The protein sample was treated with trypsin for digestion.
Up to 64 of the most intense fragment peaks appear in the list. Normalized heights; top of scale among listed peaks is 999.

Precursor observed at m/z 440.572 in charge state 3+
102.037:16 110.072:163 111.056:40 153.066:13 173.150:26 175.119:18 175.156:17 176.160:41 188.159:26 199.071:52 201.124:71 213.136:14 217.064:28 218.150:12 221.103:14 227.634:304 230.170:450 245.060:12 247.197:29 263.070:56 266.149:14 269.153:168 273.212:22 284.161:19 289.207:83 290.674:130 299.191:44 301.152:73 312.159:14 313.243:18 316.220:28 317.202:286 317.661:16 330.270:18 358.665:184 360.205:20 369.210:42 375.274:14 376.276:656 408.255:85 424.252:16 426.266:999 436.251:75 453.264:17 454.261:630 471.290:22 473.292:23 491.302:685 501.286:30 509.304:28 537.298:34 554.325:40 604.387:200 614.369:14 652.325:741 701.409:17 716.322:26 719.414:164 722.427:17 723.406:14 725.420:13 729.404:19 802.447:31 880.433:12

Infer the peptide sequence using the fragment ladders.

Given a precursor m/z of 440.572 and a charge of 3+, the neutral mass equals 1318.694 Da.

y ions, from the C-terminus, starting at water plus a proton (19.018):
y1 376.276: +357.258 = K(+229.16)
y2 491.302: +115.026 = D
y3 604.387: +113.085 = L/I
y4 719.414: +115.027 = D
Remaining mass between the last y ion and MH+: 600.29 = residues left unassigned

Here is the b series, read from the N-terminus and starting from a proton (1.007):
b1 317.202: +316.195 = S with the terminal +229.16
b2 454.261: +137.059 = H
b4 716.322: +262.061 = a gap that could be D + M(+15.99), or M + M
From the last b ion to the whole peptide (MH+, less water): 585.37 = residues left unassigned

Given the precursor mass, the b ion at 454.261 and the y ion at 719.414 break bonds that are 147.03 apart: M(+15.99)

matched_peptide = (+229.16)-SHM(+15.99)DIDK(+229.16); calculated_mass = 1318.696 Da. The steps do not tell L from I, so the letters chosen there are not shown by the ladders.

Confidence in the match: very strong
Peak annotations: 110.072 [immonium H] | 227.634 [b2++] | 230.170 [tag ion] | 263.070 [int M(+15.99)D] | 289.207 [a1] | 301.152 [b3++] | 317.202 [b1] | 358.665 [b4++] | 376.276 [y1] | 426.266 [a2] | 436.251 [b2-H2O] | 454.261 [b2] | 473.292 [y2-H2O] | 491.302 [y2] | 537.298 [b3-CH4SO] | 604.387 [y3] | 652.325 [b4-CH4SO] | 701.409 [y4-H2O] | 716.322 [b4] | 719.414 [y4] | 802.447 [y5-CH4SO] | 880.433 [b6-CH4SO]